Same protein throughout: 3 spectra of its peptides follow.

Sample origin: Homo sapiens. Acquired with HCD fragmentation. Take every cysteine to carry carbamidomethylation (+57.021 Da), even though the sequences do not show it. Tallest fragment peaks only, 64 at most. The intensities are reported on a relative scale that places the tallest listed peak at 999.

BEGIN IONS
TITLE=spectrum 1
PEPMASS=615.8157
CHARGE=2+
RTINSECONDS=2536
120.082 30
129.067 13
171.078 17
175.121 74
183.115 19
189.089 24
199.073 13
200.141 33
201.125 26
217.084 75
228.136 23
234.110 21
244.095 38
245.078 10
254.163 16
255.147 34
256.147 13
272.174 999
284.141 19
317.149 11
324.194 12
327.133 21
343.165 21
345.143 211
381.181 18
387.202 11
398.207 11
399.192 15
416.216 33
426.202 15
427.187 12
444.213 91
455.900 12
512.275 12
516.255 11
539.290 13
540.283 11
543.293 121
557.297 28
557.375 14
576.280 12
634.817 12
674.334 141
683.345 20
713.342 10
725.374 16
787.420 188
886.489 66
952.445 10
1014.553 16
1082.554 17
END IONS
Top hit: TDQVLMGVDPR (confidence 0.99)
Peak labels: y2 at 272.174 | b3 at 345.143 | y7 at 787.420 | y6 at 674.334 | y5 at 543.293 | b4 at 444.213 | b2 at 217.084 | y1 at 175.121 | y8 at 886.489 | DQ internal at 244.095 | y2-NH3 at 255.147 | a4 at 416.216 | QV-CO internal at 200.141 | b5 at 557.297 | a2 at 189.089 | QV internal at 228.136 | DQV internal at 343.165 | b3-H2O at 327.133 | y2-H2O at 254.163 | y9 at 1014.553 | b4-H2O at 426.202 | b2-H2O at 199.073 | b5-H2O at 539.290 | b4-NH3 at 427.187 | y3 at 387.202 | a3 at 317.149

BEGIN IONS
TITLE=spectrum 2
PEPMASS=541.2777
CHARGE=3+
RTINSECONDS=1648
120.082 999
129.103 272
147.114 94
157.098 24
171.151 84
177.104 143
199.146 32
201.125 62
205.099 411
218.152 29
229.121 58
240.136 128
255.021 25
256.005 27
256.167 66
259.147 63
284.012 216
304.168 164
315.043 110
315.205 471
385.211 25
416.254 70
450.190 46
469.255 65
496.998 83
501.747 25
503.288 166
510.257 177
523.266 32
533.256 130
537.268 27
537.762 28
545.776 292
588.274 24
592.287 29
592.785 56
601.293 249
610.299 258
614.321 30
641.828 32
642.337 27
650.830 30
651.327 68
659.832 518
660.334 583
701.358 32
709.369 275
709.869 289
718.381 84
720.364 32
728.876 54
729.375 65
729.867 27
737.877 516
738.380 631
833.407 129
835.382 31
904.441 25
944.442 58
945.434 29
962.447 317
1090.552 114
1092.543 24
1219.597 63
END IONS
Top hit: FGVVEKEDSQSTPAK (confidence 0.99)
Peak labels: Imm-F at 120.082 | y14^2 13C at 738.380 | y12^2 13C at 660.334 | y12^2 at 659.832 | y14^2 at 737.877 | y3 at 315.205 | b2 at 205.099 | y9 at 962.447 | y10^2 at 545.776 | y13^2 13C at 709.869 | y13^2 at 709.369 | y1-H2O at 129.103 | y11^2 at 610.299 | y11-H2O^2 at 601.293 | y5 at 503.288 | b3 at 304.168 | a2 at 177.104 | y8 at 833.407 | y10 at 1090.552 | y1 at 147.114 | VV-CO internal at 171.151 | y7 at 718.381 | y4 at 416.254 | y12-NH3^2 at 651.327 | GVV internal at 256.167 | y14-NH3^2 at 729.375 | y11 at 1219.597 | y2-NH3 at 201.125 | y9-H2O at 944.442 | VE internal at 229.121 | y14-H2O^2 at 728.876 | VV internal at 199.146 | y7-NH3 at 701.358 | y6-NH3 at 614.321 | y12-H2O^2 at 650.830 | y9-NH3 at 945.434 | y2 at 218.152 | y10-NH3^2 at 537.268 | b8 at 904.441 | GVVE internal at 385.211 | GV internal at 157.098

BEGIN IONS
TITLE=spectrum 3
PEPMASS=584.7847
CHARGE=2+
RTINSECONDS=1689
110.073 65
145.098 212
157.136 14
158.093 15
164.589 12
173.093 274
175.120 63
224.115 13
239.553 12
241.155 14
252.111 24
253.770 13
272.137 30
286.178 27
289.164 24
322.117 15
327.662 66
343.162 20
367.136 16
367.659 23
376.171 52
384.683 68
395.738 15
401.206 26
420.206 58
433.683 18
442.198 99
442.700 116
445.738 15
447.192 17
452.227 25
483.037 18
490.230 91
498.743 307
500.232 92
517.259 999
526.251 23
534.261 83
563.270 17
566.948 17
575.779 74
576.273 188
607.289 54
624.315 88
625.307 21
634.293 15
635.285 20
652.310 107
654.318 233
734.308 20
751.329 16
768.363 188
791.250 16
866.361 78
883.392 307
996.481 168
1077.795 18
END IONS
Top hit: TAIDNHPMNR (confidence 0.99)
Peak labels: y4 at 517.259 | y8^2 at 498.743 | y7 at 883.392 | b2 at 173.093 | y5 at 654.318 | a2 at 145.098 | prec-NH3^2 at 576.273 | y6 at 768.363 | y8 at 996.481 | b6 at 652.310 | y7^2 at 442.198 | y4-NH3 at 500.232 | y8-NH3^2 at 490.230 | a6 at 624.315 | y9^2 at 534.261 | y7-NH3 at 866.361 | prec-H2O^2 at 575.779 | y6^2 at 384.683 | y5^2 at 327.662 | Imm-H at 110.073 | y1 at 175.120 | y3 at 420.206 | y6-NH3^2 at 376.171 | y2-NH3 at 272.137 | b3 at 286.178 | b4 at 401.206 | NH internal at 252.111 | y2 at 289.164 | b6-NH3 at 635.285 | IDN internal at 343.162 | y7-NH3^2 at 433.683 | y6-NH3 at 751.329 | DNH internal at 367.136 | b6-H2O at 634.293 | y1-NH3 at 158.093 | NH-CO internal at 224.115

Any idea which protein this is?
Apoptosis facilitator Bcl-2-like protein 14 (BCL2L14, Q9BZR8).

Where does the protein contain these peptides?
FGVVEKEDSQSTPAK (97-111), TDQVLMGVDPR (250-260), TAIDNHPMNR (283-292).

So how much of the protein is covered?
That is 36 of 327 residues, so 11%.